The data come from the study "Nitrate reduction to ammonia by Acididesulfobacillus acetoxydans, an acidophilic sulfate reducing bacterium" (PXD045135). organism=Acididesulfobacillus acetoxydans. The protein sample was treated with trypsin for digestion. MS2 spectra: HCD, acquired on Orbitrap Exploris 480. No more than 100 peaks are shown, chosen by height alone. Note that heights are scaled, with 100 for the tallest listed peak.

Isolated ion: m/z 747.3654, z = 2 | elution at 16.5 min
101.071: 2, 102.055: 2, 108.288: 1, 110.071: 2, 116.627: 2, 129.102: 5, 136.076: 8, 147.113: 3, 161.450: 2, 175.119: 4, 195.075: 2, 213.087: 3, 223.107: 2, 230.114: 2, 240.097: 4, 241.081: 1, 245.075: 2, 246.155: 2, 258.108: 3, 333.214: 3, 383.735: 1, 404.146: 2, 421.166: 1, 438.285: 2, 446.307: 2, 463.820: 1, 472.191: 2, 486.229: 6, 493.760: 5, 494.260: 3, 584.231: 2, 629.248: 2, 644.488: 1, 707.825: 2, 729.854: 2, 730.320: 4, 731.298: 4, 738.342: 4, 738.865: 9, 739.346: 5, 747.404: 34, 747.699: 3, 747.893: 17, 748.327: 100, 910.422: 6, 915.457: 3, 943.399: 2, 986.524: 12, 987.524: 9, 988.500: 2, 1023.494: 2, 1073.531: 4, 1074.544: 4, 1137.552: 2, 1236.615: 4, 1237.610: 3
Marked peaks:
986.52	y9
987.52	y9 isotope
136.08	Y immonium
129.10	y1-H2O
493.76	y9++
738.34	prec-H2O++
1073.53	y10
240.10	b2-H2O
1236.62	y11
494.26	y9++ isotope
333.21	y3
258.11	b2
1237.61	y11 isotope
147.11	y1
230.11	a2
101.07	a1
102.06	E immonium
404.15	b3-NH3
241.08	b2-NH3
421.17	b3
Interpretation: QEYSPAEQDISVK (90%)
PTMs: none
Formula: C64H100N16O25
Mass error: +7.8 ppm
Bonds covered: 5 of 12
Source protein: DNA primase (dnaG, A0A8S0XDF1)
Organism: Acididesulfobacillus acetoxydans
Residues the ladder does not order: Q1-E2, P5-I10, S11-V12